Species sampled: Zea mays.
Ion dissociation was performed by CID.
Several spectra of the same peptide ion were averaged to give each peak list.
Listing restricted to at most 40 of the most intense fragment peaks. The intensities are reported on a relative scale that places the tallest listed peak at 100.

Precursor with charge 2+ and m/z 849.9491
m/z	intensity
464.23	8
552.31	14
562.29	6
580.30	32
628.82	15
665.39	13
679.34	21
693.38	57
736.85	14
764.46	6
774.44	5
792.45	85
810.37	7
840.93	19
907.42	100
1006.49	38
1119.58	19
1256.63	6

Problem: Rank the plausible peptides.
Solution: LLDTHLVPSSTATESK (almost certain, 99%)

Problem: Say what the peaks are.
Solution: 907.42 is y9; 792.45 is b7; 693.38 is b6; 1006.49 is y10; 580.30 is b5; 679.34 is y13++; 1119.58 is y11; 840.93 is precursor-H2O++; 628.82 is y12++; 736.85 is y14++; 552.31 is a5; 665.39 is a6; 464.23 is y4; 810.37 is y8; 764.46 is a7; 1256.63 is y12; 562.29 is b5-H2O; 774.44 is b7-H2O

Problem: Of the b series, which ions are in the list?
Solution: b5, b6 and b7.

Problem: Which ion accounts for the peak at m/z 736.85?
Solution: The signal at m/z 736.85 corresponds to y14++, namely the last 14 residues (DTHLVPSSTATESK), charge 2+.